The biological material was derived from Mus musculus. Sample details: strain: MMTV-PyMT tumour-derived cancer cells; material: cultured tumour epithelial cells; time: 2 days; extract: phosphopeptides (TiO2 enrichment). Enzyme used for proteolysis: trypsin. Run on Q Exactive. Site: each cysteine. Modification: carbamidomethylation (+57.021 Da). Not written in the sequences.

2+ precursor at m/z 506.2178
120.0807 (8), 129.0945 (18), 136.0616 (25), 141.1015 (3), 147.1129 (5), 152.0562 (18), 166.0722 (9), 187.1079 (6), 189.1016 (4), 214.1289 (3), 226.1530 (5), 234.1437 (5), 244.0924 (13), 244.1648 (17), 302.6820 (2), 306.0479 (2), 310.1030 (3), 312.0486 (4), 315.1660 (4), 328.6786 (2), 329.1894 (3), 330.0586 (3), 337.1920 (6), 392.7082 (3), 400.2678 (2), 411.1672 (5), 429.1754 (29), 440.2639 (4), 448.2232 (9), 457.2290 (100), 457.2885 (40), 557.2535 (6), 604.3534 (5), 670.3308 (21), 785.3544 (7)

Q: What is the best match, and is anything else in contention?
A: [Gln->pyro-Glu]-QES[Phospho]FGRPK (prob. 0.99)

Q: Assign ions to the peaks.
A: 457.2290 [prec-H3PO4^2]; 457.2885 [y4]; 244.1648 [y2]; 120.0807 [imm F]; 337.1920 [y6-H3PO4^2]; 604.3534 [y5]; 226.1530 [y2-H2O]; 147.1129 [y1]; 440.2639 [y4-NH3]; 214.1289 [internal-GR]; 310.1030 [b3-H3PO4]; 400.2678 [y3]; 302.6820 [y5^2]

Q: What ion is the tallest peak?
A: m/z 457.2290 = prec-H3PO4^2; the whole peptide after loss of phosphoric acid.